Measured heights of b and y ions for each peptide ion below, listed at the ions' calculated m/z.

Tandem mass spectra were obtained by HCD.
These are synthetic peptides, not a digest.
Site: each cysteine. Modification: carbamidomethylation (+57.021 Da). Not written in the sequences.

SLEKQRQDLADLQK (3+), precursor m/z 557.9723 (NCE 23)
147.113 : 26% [y1]
201.123 : 26% [b2]
275.171 : 3% [y2]
330.166 : 7% [b3]
371.714 : 7% [b6++]
388.255 : 38% [y3]
435.743 : 5% [b7++]
458.261 : 2% [b4]
493.257 : 32% [b8++]
503.282 : 2% [y4]
543.799 : 9% [y9++]
549.799 : 8% [b9++]
574.320 : 7% [y5]
585.317 : 3% [b10++]
607.828 : 22% [y10++]
642.831 : 100% [b11++]
671.875 : 35% [y11++]
687.404 : 15% [y6]
699.373 : 23% [b12++]
736.397 : 78% [y12++]
763.402 : 42% [b13++]

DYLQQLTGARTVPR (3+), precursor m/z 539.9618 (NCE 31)
175.119 : 8% [y1]
272.172 : 4% [y2]
279.098 : 41% [b2]
378.727 : 9% [y7++]
392.182 : 6% [b3]
429.251 : 17% [y8++]
472.288 : 2% [y4]
485.793 : 27% [y9++]
549.823 : 76% [y10++]
613.852 : 100% [y11++]
670.394 : 71% [y12++]

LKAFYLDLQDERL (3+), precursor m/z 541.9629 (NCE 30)
132.102 : 14% [y1]
242.186 : 13% [b2]
266.640 : 1% [y4++]
288.203 : 12% [y2]
312.181 : 2% [b5++]
313.223 : 5% [b3]
330.669 : 8% [y5++]
387.211 : 8% [y6++]
417.246 : 62% [y3]
426.237 : 11% [b7++]
460.292 : 9% [b4]
532.273 : 100% [y4]
582.798 : 1% [y9++]
623.355 : 30% [b5]
660.331 : 94% [y5]
736.439 : 11% [b6]
746.893 : 3% [b12++]
755.899 : 3% [y12++]
773.415 : 26% [y6]
851.466 : 59% [b7]
888.442 : 27% [y7]
964.550 : 6% [b8]
1001.526 : 3% [y8]

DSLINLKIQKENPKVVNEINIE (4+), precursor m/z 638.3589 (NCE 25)
148.060 : 68% [y1]
203.066 : 5% [b2]
261.145 : 29% [y2]
316.150 : 7% [b3]
375.187 : 2% [y3]
429.234 : 6% [b4]
509.279 : 1% [y13+++]
513.303 : 1% [b9++]
529.298 : 2% [y9++]
543.277 : 1% [b5]
634.846 : 1% [y11++]
641.872 : 2% [b11++]
656.361 : 1% [b6]
688.388 : 54% [b18+++]
698.893 : 5% [b12++]
726.083 : 32% [b19+++]
747.420 : 2% [b13++]
763.415 : 2% [y13++]
764.097 : 100% [b20+++]
801.792 : 16% [b21+++]
811.467 : 2% [b14++]
827.444 : 4% [y14++]
883.986 : 2% [y15++]
967.557 : 2% [b17++]
1032.078 : 15% [b18++]
1088.620 : 6% [b19++]
1145.642 : 15% [b20++]

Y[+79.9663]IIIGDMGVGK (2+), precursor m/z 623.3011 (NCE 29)
147.113 : 4% [y1]
204.134 : 11% [y2]
303.203 : 5% [y3]
357.121 : 72% [b2]
360.224 : 8% [y4]
470.205 : 41% [b3]
491.265 : 18% [y5]
583.289 : 4% [b4]
606.292 : 6% [y6]
663.313 : 100% [y7]
776.397 : 96% [y8]
889.481 : 69% [y9]

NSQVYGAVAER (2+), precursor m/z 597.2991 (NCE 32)
175.119 : 8% [y1]
202.082 : 8% [b2]
304.162 : 2% [y2]
330.141 : 36% [b3]
375.199 : 9% [y3]
383.198 : 3% [y7++]
429.209 : 11% [b4]
474.267 : 8% [y4]
545.304 : 7% [y5]
602.326 : 48% [y6]
765.389 : 100% [y7]
864.457 : 44% [y8]
992.516 : 10% [y9]

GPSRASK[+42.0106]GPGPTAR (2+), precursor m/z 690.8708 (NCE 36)
155.081 : 27% [b2]
175.119 : 92% [y1]
242.114 : 6% [b3]
246.156 : 6% [y2]
398.215 : 37% [b4]
444.257 : 17% [y4]
469.252 : 25% [b5]
556.284 : 20% [b6]
568.296 : 19% [b12++]
598.331 : 48% [y6]
613.834 : 6% [y12++]
655.352 : 100% [y7]
726.389 : 47% [b7]
783.411 : 55% [b8]
825.458 : 38% [y8]
912.490 : 76% [y9]
937.485 : 92% [b10]
983.527 : 99% [y10]
1206.623 : 29% [b13]

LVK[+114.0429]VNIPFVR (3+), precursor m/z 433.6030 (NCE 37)
175.119 : 19% [y1]
213.160 : 5% [b2]
259.658 : 13% [y4++]
274.187 : 9% [y2]
421.256 : 27% [y3]
455.298 : 7% [b3]
518.309 : 100% [y4]
554.366 : 4% [b4]
631.393 : 2% [y5]
668.409 : 5% [b5]
745.436 : 4% [y6]
844.504 : 2% [y7]

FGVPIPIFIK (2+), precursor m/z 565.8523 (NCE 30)
147.113 : 2% [y1]
205.097 : 41% [b2]
260.197 : 2% [y2]
304.166 : 8% [b3]
309.205 : 4% [y5++]
407.265 : 7% [y3]
414.273 : 22% [y7++]
463.807 : 3% [y8++]
617.402 : 81% [y5]
730.486 : 5% [y6]
827.539 : 100% [y7]
983.629 : 5% [y9]

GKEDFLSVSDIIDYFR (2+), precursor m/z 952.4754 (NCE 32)
175.119 : 12% [y1]
186.124 : 30% [b2]
315.166 : 18% [b3]
322.187 : 6% [y2]
430.193 : 27% [b4]
485.251 : 51% [y3]
577.262 : 17% [b5]
600.278 : 14% [y4]
690.346 : 22% [b6]
713.362 : 12% [y5]
777.378 : 8% [b7]
826.446 : 31% [y6]
876.446 : 8% [b8]
923.965 : 2% [y15++]
941.473 : 14% [y7]
963.478 : 2% [b9]
1028.505 : 63% [y8]
1078.505 : 3% [b10]
1127.573 : 33% [y9]
1191.589 : 2% [b11]
1214.605 : 100% [y10]
1327.689 : 43% [y11]
1419.700 : 2% [b13]
1474.758 : 17% [y12]
1589.785 : 16% [y13]
1718.827 : 11% [y14]

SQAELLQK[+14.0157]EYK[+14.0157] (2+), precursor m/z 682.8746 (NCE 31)
161.128 : 19% [y1]
216.098 : 66% [b2]
287.135 : 28% [b3]
324.192 : 100% [y2]
416.178 : 15% [b4]
453.234 : 10% [y3]
475.289 : 10% [y7++]
529.262 : 4% [b5]
539.811 : 5% [y8++]
575.329 : 37% [y9++]
595.345 : 4% [y4]
639.359 : 4% [y10++]
642.346 : 3% [b6]
723.404 : 24% [y5]
836.488 : 39% [y6]
949.572 : 42% [y7]
1041.557 : 61% [b9]
1078.614 : 37% [y8]
1149.651 : 71% [y9]
1204.621 : 13% [b10]

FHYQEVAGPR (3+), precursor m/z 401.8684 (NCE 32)
136.589 : 2% [y2++]
175.119 : 16% [y1]
200.619 : 1% [y4++]
272.172 : 8% [y2]
285.135 : 40% [b2]
288.632 : 1% [b4++]
329.193 : 31% [y3]
400.230 : 100% [y4]
448.198 : 23% [b3]
499.299 : 10% [y5]
576.257 : 14% [b4]
628.341 : 2% [y6]
705.299 : 16% [b5]
804.367 : 1% [b6]

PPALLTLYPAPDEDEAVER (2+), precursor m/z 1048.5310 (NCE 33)
175.119 : 17% [y1]
195.113 : 10% [b2]
266.150 : 42% [b3]
304.162 : 3% [y2]
379.234 : 69% [b4]
403.230 : 2% [y3]
474.267 : 13% [y4]
492.318 : 40% [b5]
530.233 : 2% [y9++]
593.366 : 24% [b6]
603.310 : 34% [y5]
695.810 : 1% [y12++]
706.450 : 23% [b7]
718.337 : 8% [y6]
847.379 : 22% [y7]
869.513 : 13% [b8]
962.406 : 2% [y8]
966.566 : 1% [b9]
1037.603 : 3% [b10]
1059.459 : 12% [y9]
1130.496 : 7% [y10]
1227.549 : 100% [y11]
1390.612 : 35% [y12]
1503.696 : 13% [y13]
1604.744 : 19% [y14]
1717.828 : 7% [y15]
1830.912 : 2% [y16]
1901.949 : 1% [y17]